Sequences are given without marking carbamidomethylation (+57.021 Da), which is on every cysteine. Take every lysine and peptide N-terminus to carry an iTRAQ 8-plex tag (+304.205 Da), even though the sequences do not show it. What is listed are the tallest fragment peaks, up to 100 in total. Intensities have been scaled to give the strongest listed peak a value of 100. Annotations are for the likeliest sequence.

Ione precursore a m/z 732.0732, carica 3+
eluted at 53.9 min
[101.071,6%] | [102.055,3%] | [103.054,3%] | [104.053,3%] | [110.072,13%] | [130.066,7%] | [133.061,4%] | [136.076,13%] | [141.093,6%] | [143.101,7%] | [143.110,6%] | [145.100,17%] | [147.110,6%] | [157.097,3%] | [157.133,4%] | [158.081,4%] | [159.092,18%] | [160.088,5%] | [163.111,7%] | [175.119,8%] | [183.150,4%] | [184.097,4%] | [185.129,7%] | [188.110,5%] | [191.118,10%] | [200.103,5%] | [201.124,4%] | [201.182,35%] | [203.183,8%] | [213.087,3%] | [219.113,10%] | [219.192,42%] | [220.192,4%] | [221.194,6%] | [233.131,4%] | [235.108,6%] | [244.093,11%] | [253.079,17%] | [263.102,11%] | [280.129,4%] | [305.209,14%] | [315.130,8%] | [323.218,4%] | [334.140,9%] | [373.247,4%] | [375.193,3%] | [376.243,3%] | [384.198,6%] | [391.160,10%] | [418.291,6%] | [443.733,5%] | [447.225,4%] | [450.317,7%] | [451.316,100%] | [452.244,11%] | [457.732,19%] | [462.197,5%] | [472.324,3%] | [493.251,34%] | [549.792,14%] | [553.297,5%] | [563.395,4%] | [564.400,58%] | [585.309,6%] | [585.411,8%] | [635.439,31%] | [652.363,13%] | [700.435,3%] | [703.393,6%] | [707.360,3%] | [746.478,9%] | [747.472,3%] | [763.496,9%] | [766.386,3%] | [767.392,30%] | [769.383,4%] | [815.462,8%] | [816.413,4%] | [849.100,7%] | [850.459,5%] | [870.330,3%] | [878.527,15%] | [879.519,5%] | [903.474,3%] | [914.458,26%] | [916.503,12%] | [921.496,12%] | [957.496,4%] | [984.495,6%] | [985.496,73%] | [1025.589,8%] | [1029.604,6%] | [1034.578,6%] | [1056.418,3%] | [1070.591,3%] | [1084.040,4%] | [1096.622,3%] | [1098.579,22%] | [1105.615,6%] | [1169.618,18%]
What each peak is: immonium Q 101.071 | immonium M 104.053 | AL-CO internal 157.133 | AL internal 185.129 | FA-CO internal 191.118 | QA internal 200.103 | TV internal 201.124 | FA internal 219.113 | DF-CO internal 235.108 | DQ internal 244.093 | DF internal 263.102 | DQA internal 315.130 | DFA internal 334.140 | FDQ internal 391.160 | DFAL internal 447.225 | y1 451.316 | b1 452.244 | AFDQ internal 462.197 | b2 553.297 | y2 564.400 | y3 635.439 | b3 652.363 | b4-CH4SO 703.393 | y4-NH3 746.478 | y4 763.496 | b4 767.392 | b5-CH4SO 850.459 | y5 878.527 | b5 914.458 | b6-CH4SO 921.496 | a6 957.496 | b6 985.496 | y6 1025.589 | b7-CH4SO 1034.578 | a7 1070.591 | y7 1096.622 | b7 1098.579 | b8-CH4SO 1105.615 | b8 1169.618
Suggested sequence: M[+15.9949]TVDFALAFDQAIK [very high]
Mods: oxidation on M1 | Monoisotopic mass: 2193.1965 Da | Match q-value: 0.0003 | Taxon: Penaeus vannamei

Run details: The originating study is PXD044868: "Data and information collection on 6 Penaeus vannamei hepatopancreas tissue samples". The sample originates from Penaeus vannamei. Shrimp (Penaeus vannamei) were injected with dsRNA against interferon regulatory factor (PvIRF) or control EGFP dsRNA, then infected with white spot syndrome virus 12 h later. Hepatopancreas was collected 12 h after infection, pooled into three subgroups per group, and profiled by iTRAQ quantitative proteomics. The sample: material: hepatopancreas; treatment: white spot syndrome virus infection; time: 12 h post infection. Proteins were subjected to digestion with trypsin. Instrument = Q Exactive HF.